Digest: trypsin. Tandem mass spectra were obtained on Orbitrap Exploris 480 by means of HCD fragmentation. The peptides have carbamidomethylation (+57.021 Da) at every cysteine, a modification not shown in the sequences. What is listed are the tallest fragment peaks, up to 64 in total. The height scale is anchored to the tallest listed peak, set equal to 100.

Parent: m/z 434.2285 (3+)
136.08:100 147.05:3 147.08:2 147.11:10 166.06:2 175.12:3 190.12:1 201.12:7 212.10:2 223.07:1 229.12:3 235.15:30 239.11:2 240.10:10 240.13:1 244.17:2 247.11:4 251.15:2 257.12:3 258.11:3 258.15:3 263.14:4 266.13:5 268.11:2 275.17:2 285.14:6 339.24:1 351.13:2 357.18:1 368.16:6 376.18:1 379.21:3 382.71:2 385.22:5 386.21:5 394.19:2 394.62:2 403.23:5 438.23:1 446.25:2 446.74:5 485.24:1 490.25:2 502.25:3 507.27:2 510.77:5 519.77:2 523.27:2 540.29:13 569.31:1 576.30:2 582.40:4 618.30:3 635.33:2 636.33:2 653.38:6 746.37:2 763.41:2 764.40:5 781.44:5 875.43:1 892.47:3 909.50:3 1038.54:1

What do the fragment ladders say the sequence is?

The precursor ion at m/z 434.2285 carries charge 3+, so its neutral mass is 1299.664 Da.

Take water plus a proton (19.018) as the start and read the y series from the C-terminus:
y1 147.11: +128.09 = K
y2 275.17: +128.06 = Q
y3 403.23: +128.06 = Q
y4 540.29: +137.06 = H
y5 653.38: +113.09 = L/I
y6 781.44: +128.06 = Q
y7 909.50: +128.06 = Q
y8 1038.54: +129.04 = E
From: last y ion; to: whole peptide (MH+); difference: 262.13 = perhaps V + Y (order unknown)

Together the steps give (262.13 Da)EQQLHQQK, with each open stretch written as its mass. Mass does not tell L from I, so L stands for either.

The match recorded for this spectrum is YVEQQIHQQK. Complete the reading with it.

YV accounts for the 262.13 gap (calc. 262.132).
The peptide's calculated mass is 1299.657 Da.

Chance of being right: 99%
Fragment annotation: y(1) 147.11 | y(2) 275.17 | y(3) 403.23 | y(4) 540.29 | y(5) 653.38 | y(6) 781.44 | y(7) 909.50 | y(8) 1038.54 | y(8)²⁺ 519.77 | y(9)²⁺ 569.31 | b(2) 263.14 | y(2)-NH3 258.15 | y(3)-H2O 385.22 | y(4)-NH3 523.27 | y(6)-NH3 764.40 | y(6)-NH3²⁺ 382.71 | y(7)-NH3 892.47 | y(7)-NH3²⁺ 446.74 | y(8)-H2O²⁺ 510.77 | a(2) 235.15 | int. VE-CO 201.12 | int. VE 229.12 | int. EQ-H2O 240.10 | int. IH 251.15 | int. EQ 258.11 | int. HQ 266.13 | int. VEQ 357.18 | int. QIH 379.21 | int. HQQ 394.19 | int. VEQQ 485.24 | int. QQIH 507.27 | imm. Y 136.08